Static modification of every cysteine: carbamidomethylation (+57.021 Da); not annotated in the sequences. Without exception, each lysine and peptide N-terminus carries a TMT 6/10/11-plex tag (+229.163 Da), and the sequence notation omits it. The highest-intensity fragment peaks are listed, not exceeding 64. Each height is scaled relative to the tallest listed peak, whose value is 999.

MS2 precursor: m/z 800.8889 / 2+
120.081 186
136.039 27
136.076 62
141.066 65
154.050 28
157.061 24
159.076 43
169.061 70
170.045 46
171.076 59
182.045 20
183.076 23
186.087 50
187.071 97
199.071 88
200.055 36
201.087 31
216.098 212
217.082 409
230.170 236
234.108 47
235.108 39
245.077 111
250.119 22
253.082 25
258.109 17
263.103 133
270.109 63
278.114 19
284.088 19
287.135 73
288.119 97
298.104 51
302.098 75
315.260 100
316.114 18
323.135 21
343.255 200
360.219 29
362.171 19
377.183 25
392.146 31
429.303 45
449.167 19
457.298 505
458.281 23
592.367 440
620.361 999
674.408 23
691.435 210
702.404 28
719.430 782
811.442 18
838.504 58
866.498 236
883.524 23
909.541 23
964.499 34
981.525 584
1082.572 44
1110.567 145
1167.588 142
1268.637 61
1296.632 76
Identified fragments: 234.108 [y2 +NT], 343.255 [b1 +L], 457.298 [b2 +N], 620.361 [b3 +Y], 719.430 [b4 +V], 866.498 [b5 +F], 981.525 [b6 +D], 1110.567 [b7 +E], 1167.588 [b8 +G], 1296.632 [b9 +E], 216.098 [y2-H2O], 217.082 [y2-NH3], 287.135 [y3-H2O], 288.119 [y3-NH3], 702.404 [b4-NH3], 964.499 [b6-NH3], 315.260 [a1], 429.303 [a2], 592.367 [a3], 691.435 [a4], 838.504 [a5], 1082.572 [a7], 1268.637 [a9], 159.076 [EG-CO internal], 169.061 [EG-H2O internal], 183.076 [EA-H2O internal], 186.087 [AN internal], 187.071 [EG internal], 201.087 [EA internal], 235.108 [FD-CO internal], 245.077 [DE internal], 250.119 [NY-CO internal], 258.109 [GEA internal], 263.103 [FD internal], 278.114 [NY internal], 284.088 [DEG-H2O internal], 298.104 [EGE-H2O internal], 302.098 [DEG internal], 316.114 [EGE internal], 362.171 [VFD internal], 377.183 [NYV internal], 392.146 [FDE internal], 449.167 [FDEG internal], 120.081 [imm. F], 136.076 [imm. Y], 230.170 [tag ion]
Proposed peptides: {"LNYVFDEGEANT": 0.99}
Modifications: only the fixed ones
Molecular formula: C68[13C]4H106N15[15N]O25
Intensity explained: 92%
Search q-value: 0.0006
Protein's organism: Rattus norvegicus
Order not shown by the fragments: N11-T12

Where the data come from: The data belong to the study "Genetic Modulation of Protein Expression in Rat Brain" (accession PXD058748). Material from Rattus norvegicus was analysed. Protease for the digest: trypsin. Acquired on Orbitrap Fusion with HCD.